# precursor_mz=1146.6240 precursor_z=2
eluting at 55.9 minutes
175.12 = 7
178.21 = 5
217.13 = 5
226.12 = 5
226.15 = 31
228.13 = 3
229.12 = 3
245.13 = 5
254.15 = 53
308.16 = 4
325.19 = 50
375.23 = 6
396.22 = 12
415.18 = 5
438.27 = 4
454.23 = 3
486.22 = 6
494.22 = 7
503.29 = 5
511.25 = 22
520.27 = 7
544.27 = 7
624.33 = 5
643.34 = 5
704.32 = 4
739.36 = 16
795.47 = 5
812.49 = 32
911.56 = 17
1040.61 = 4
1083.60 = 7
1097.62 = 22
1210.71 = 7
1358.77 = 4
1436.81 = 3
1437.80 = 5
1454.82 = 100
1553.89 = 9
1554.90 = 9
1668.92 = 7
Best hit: (+26.02)-NLAADLDVPFLGEVPIVQSIR (prob. 90%)
Modifications: an acetaldehyde adduct on the N-terminus | Theoretical neutral mass: 2291.2525 Da | Bonds covered: 15 of 20 | From protein: Iron-sulfur cluster carrier protein (Fjoh_1327, A5FKB6)
Interpreted peaks:
175.12 → y1
217.13 → internal PF-CO
226.15 → a2
228.13 → internal VQ
229.12 → internal DL
245.13 → internal PF
254.15 → b2
308.16 → b3-NH3
325.19 → b3
375.23 → y3
396.22 → b4
415.18 → internal ADLD
438.27 → internal PIVQ
494.22 → b5-NH3
503.29 → y4
511.25 → b5
544.27 → internal PFLGE
624.33 → b6
643.34 → internal PFLGEV
739.36 → b7
795.47 → y7-NH3
812.49 → y7
911.56 → y8
1040.61 → y9
1097.62 → y10
1210.71 → y11
1436.81 → y13-H2O
1437.80 → y13-NH3
1454.82 → y13
1553.89 → y14
1554.90 → y14 13C
1668.92 → y15

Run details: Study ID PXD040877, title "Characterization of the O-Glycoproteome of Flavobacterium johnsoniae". Organism(s): Flavobacterium johnsoniae UW101. Experimental condition: strain: UW101; material: soluble fraction; extract: SDS-PAGE gel bands, trypsin digest. The protein sample was treated with trypsin for digestion. Instrument: Orbitrap Fusion Lumos.